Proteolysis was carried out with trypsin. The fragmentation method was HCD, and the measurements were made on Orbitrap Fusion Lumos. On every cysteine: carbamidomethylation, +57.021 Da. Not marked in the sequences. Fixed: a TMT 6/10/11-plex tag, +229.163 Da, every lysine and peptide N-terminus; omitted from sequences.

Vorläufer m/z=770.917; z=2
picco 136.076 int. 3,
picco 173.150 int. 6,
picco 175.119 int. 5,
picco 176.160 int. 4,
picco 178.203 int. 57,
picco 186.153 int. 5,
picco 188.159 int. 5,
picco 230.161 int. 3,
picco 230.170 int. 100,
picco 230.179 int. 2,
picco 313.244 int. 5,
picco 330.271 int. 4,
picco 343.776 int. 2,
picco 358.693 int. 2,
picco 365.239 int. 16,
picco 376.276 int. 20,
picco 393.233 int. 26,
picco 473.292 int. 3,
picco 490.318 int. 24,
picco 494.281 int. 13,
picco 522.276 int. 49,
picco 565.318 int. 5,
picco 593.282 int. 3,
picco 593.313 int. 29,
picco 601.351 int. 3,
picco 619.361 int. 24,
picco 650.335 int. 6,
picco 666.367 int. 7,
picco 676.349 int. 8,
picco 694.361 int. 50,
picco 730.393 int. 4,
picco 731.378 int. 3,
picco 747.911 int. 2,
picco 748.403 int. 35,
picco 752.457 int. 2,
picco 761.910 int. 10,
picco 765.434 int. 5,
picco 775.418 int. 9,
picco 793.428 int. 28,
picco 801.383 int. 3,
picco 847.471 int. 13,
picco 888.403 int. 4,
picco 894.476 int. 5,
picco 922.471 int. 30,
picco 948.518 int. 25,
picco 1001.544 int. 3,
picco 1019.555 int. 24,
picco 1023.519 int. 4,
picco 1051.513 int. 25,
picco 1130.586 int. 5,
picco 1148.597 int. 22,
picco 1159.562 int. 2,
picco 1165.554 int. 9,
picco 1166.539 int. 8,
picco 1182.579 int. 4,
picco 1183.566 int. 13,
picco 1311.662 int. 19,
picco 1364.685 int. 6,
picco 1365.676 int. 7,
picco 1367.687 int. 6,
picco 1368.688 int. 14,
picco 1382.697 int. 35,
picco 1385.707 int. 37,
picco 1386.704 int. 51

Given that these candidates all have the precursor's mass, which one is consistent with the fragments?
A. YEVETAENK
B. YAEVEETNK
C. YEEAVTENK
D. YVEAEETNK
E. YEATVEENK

E = YEATVEENK.

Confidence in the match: 0.99
Fragment ions: 376.276 [y1] | 490.318 [y2] | 619.361 [y3] | 748.403 [y4] | 847.471 [y5] | 948.518 [y6] | 1019.555 [y7] | 1148.597 [y8] | 393.233 [b1] | 522.276 [b2] | 593.313 [b3] | 694.361 [b4] | 793.428 [b5] | 922.471 [b6] | 1051.513 [b7] | 1165.554 [b8] | 473.292 [y2-NH3] | 601.351 [y3-H2O] | 730.393 [y4-H2O] | 731.378 [y4-NH3] | 1001.544 [y7-H2O] | 1130.586 [y8-H2O] | 676.349 [b4-H2O] | 775.418 [b5-H2O] | 365.239 [a1] | 494.281 [a2] | 565.318 [a3] | 666.367 [a4] | 765.434 [a5] | 894.476 [a6] | 1023.519 [a7] | 761.910 [precursor-H2O²⁺] | 136.076 [imm(Y)] | 230.170 [tag ion]